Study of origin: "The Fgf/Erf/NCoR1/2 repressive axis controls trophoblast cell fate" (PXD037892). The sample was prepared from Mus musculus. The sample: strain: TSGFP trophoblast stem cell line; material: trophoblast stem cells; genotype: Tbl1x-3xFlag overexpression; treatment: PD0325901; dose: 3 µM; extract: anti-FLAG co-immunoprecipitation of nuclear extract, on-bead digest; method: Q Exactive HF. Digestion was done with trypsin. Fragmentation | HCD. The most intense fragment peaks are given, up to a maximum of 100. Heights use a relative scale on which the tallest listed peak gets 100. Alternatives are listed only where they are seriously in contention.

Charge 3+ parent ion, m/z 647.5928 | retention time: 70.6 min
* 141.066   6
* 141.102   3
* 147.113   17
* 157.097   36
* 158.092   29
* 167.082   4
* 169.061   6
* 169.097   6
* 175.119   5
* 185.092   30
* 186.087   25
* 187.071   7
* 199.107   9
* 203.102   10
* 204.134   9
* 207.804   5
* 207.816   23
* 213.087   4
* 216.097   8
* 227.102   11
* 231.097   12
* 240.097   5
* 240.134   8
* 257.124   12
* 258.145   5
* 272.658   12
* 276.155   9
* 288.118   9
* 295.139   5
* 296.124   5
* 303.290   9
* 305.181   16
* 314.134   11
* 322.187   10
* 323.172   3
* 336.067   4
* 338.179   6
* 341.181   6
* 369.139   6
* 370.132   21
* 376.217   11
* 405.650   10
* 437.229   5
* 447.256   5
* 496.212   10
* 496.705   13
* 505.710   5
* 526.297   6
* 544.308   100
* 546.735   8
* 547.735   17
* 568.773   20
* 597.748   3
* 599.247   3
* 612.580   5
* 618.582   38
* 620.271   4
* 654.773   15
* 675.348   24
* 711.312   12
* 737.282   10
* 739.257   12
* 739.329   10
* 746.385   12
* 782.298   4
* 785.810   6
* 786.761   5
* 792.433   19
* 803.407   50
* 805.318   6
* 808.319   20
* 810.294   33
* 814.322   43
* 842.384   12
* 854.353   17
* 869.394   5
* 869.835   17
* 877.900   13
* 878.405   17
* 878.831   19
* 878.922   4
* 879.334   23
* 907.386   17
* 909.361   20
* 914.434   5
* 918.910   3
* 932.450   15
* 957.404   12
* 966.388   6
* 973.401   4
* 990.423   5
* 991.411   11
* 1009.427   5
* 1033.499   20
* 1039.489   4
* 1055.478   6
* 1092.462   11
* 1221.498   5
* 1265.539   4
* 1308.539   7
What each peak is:
147.113: y1
276.155: y2
739.329: y7
854.353: y8
991.411: y9
496.212: y9^2
1092.462: y10
546.735: y10^2
1221.498: y11
1308.539: y12
654.773: y12^2
711.312: y13^2
785.810: y14^2
814.322: y15^2
878.831: y16^2
618.582: y17^3
185.092: b2
314.134: b3
258.145: y2-H2O
973.401: y9-H2O
805.318: y15-H2O^2
869.835: y16-H2O^2
167.082: b2-H2O
296.124: b3-H2O
157.097: a2
336.067: int EGC(mmts)
879.334: y16^2 M+1
Proposed peptides:
  SPEGC(mmts)LSETHDSSSMAEK: 0.99
Elemental formula: C75H121N21O33S3; Explained intensity: 30%; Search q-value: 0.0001; From protein: Bromodomain PHD finger transcription factor (Bptf, A2A654); Protein positions: 670-687; Organism: Mus musculus